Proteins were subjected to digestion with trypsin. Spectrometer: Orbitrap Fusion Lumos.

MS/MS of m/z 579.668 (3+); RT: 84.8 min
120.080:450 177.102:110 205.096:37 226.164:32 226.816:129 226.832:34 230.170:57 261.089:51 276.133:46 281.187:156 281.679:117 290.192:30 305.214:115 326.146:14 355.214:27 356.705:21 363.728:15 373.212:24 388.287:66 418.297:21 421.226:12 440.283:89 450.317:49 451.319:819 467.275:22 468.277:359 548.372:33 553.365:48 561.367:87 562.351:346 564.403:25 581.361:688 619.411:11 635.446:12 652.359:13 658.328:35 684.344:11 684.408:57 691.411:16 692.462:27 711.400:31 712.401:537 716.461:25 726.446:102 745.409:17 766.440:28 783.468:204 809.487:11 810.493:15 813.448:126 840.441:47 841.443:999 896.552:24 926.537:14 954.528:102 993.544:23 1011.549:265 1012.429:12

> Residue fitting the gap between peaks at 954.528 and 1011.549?
Gap of 57.021 observed, consistent with residue mass 57.021 for glycine (G).

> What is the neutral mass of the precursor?
The m/z less the proton mass (1.00728), all multiplied by 3, is 1735.982 Da.

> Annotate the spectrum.
120.080 [imm(F)]; 177.102 [int. GF-CO]; 205.096 [int. GF]; 226.164 [y1++]; 261.089 [int. ME]; 276.133 [int. FQ]; 281.679 [y2-NH3++]; 290.192 [y2++]; 305.214 [tag ion]; 355.214 [y3-NH3++]; 363.728 [y3++]; 440.283 [a1]; 451.319 [y1]; 468.277 [b1]; 553.365 [a2]; 561.367 [y2-H2O]; 562.351 [y2-NH3]; 581.361 [b2]; 684.408 [a3]; 712.401 [b3]; 726.446 [y3]; 766.440 [y4-NH3]; 783.468 [y4]; 813.448 [a4]; 841.443 [b4]; 896.552 [y5]; 926.537 [a5]; 954.528 [b5]; 993.544 [b6-H2O]; 1011.549 [b6]

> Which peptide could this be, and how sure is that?
#1 (tmtpro)-YLMELGFQK(tmtpro) (confidence 99%)

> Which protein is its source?
HTH lysR-type domain-containing protein (Bd0421, Q6MQN9), residues 157 to 165.

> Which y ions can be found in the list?
y1, y2, y3, y4 and y5.

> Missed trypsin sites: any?
Zero.